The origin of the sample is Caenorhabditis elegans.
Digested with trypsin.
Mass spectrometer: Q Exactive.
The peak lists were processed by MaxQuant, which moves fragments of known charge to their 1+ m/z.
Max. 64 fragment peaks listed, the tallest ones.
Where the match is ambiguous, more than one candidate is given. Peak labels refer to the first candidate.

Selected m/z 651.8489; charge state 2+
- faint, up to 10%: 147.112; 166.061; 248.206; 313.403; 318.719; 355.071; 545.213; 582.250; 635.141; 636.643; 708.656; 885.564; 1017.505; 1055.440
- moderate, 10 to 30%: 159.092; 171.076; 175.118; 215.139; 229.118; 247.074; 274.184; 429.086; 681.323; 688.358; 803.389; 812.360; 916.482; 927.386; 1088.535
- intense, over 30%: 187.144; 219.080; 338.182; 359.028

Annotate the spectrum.
  175.118 y1 +R
  274.184 y2 +V
  688.358 y6
  803.389 y7 +N[Deamidated]
  916.482 y8 +L
  1017.505 y9 +T
  215.139 b2 +TI
  187.144 a2

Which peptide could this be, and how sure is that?
TIATLN[Deamidated]GLEDVR 99%